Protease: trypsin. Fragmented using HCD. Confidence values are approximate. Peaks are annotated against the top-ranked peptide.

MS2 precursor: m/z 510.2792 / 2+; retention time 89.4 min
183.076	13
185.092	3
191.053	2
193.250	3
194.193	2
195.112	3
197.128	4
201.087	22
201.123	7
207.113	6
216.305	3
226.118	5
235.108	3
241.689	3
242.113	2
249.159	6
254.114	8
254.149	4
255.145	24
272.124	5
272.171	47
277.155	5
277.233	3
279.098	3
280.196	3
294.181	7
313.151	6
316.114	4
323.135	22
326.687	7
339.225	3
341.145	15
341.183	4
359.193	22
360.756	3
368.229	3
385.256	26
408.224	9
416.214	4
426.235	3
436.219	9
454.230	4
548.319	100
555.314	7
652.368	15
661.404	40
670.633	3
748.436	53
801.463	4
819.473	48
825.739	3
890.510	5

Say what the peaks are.
b2-H2O (183.08), b2 (201.09), int. SL (201.12), int. LY-CO (249.16), b3-H2O (254.11), y2-NH3 (255.15), b3 (272.12), y2 (272.17), int. LY (277.16), b4-H2O (341.15), y3-NH3 (368.23), y3 (385.26), b5-H2O (454.23), y4 (548.32), y5 (661.40), y6 (748.44), y7-H2O (801.46), y7 (819.47), y8 (890.51)

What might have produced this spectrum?
EAASLYIPR
Certainty: 99%

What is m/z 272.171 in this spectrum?
m/z 272.171 is assigned as y2, that is, the last 2 residues (PR), charge 1+.

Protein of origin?
Methylenetetrahydrofolate dehydrogenase (mtd, Q8KEH0), residues 264 to 272.

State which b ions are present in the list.
b2 and b3.

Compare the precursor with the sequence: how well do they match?
The calculated m/z is 510.2796, so the error is -0.9 ppm.